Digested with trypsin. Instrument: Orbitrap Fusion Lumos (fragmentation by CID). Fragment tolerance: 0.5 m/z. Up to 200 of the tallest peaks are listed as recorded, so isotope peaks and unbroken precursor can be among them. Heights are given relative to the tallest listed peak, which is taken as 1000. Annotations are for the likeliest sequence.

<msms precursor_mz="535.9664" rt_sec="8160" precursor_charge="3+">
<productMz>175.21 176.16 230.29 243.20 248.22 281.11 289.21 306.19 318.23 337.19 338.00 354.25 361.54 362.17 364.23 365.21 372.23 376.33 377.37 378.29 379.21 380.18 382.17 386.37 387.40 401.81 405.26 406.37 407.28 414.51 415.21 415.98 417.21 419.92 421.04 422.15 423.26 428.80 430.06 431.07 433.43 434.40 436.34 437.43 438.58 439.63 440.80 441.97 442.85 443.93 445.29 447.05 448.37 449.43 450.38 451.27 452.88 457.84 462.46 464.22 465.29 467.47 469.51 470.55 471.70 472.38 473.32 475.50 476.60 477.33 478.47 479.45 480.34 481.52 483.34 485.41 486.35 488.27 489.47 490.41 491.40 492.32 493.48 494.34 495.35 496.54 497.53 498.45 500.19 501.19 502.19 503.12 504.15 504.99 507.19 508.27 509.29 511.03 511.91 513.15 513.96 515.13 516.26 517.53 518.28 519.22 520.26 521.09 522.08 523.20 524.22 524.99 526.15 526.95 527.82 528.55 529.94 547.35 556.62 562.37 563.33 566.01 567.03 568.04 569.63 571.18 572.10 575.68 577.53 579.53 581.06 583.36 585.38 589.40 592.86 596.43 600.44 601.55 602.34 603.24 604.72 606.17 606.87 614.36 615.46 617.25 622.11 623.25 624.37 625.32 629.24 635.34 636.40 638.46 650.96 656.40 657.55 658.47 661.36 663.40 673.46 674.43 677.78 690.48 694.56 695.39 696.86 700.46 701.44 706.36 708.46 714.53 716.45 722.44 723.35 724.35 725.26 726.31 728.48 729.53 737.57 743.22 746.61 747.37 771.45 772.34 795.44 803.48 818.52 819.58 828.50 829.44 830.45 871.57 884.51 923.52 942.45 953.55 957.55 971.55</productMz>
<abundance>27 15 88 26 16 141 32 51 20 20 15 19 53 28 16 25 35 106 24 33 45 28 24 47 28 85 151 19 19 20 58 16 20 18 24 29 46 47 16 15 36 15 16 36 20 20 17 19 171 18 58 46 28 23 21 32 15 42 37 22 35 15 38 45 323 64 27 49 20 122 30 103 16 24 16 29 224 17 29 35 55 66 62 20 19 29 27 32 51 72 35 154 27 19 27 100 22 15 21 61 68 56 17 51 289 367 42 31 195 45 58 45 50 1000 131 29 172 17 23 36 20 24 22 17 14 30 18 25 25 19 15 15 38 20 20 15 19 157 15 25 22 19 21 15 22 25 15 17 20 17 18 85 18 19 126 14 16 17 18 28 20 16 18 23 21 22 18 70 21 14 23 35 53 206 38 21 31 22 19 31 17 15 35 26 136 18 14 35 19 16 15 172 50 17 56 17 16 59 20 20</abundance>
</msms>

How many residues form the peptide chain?
Number of residues: 12.

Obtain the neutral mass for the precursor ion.
A neutral mass of 1604.877 Da follows from (m/z − 1.00728) × 3.

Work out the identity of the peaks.
y1 +R 175.21 | y2 +M 306.19 | y3 +V 405.26 | y5 +VM 635.34 | y6 +S 722.44 | b2 +(tmt)-IE 472.38 | b3 +L 585.38 | b4 +E 714.53 | b5 +G 771.45 | b6 +I 884.51 | b6++ 442.85 | b7++ +S 486.35 | b9++ +VM 601.55 | b10++ +V 650.96 | y4-H2O 518.28 | y4-NH3 519.22 | b7-H2O++ 477.33 | b8-H2O++ 526.95 | precursor-H2O+++ 529.94 | y3 iso1 406.37 | b2 iso1 473.32 | y4-NH3 iso1 520.26 | y5 iso1 636.40 | y6 iso1 723.35 | b5 iso1 772.34

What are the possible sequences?
(tmt)-IELEGISVMVMR
Conf.: 99%
Could also be: none

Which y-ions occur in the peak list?
y1, y2, y3, y5 and y6.

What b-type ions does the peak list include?
b2, b3, b4, b5, b6, b7, b9 and b10.

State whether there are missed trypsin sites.
Count: 0.

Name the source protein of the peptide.
Gigaxonin (GAN, Q9H2C0), residues 73 to 84.